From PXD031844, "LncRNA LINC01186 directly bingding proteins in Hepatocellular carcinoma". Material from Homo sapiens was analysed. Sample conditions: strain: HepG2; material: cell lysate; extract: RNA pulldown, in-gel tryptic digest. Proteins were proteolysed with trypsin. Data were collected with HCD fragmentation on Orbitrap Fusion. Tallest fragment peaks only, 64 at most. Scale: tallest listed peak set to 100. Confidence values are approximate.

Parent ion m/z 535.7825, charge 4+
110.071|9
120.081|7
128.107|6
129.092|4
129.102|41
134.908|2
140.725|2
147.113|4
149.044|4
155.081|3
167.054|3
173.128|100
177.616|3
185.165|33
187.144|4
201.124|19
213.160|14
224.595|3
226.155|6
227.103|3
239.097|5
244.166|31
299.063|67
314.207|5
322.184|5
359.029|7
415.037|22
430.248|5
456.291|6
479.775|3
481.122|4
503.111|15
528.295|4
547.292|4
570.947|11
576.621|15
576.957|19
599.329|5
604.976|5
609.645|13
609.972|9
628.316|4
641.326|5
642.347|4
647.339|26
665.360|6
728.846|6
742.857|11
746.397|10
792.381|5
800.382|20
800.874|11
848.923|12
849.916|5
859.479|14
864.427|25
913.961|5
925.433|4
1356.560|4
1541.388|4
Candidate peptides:
  SILVKDTQAMKEMHFHPK (firm)
Modified residues: none | Molecular formula: C95H154N26O26S2 | Theoretical neutral mass: 2139.0969 Da | Precursor error: +1.9 ppm | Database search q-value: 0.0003 | From protein: Pyruvate carboxylase, mitochondrial (PC, P11498) | Position in protein: 1086-1103 | Observed mass: 2139.101 Da | Residues whose order the peaks leave open: S1-I2, T7-Q8, A9-K11, E12-M13, F15-H16
What each peak is:
- 173.128: a_2
- 129.102: y_1-H2O
- 185.165: int LV-CO
- 244.166: y_2
- 647.339: y_16+++
- 864.427: y_14++
- 800.382: y_13++
- 576.957: y_14+++ isotope
- 201.124: b_2
- 576.621: y_14+++
- 213.160: int LV
- 609.645: y_15+++
- 742.857: y_12++
- 110.071: immonium H
- 120.081: immonium F
- 665.360: y_5
- 226.155: y_2-H2O
- 599.329: b_11-H2O++
- 314.207: b_3
- 913.961: y_15++
- 628.316: y_10++
- 925.433: y_7
- 528.295: y_4
- 147.113: y_1